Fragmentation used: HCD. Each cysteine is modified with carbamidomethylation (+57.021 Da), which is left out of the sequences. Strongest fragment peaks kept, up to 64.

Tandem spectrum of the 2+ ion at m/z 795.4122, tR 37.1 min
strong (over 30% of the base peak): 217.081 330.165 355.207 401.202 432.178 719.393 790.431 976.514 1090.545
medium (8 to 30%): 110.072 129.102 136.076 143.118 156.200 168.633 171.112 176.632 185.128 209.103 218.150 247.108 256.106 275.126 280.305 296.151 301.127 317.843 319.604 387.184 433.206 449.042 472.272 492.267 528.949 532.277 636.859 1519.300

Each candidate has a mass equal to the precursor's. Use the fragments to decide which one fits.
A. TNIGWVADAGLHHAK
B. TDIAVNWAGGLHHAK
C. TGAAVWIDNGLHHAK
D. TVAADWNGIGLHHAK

B
Matched ions (b and y): 3 for A, 10 for B, 3 for C and 3 for D.

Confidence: 99%
Fragment annotation: 218.150 y2 | 355.207 y3 | 492.267 y4 | 719.393 y7 | 790.431 y8 | 976.514 y9 | 1090.545 y10 | 217.081 b2 | 330.165 b3 | 401.202 b4 | 129.102 y1-18 | 143.118 AV-28 internal | 171.112 AV internal | 185.128 IA internal | 209.103 HA internal | 275.126 HH internal | 301.127 NW internal | 110.072 imm(H)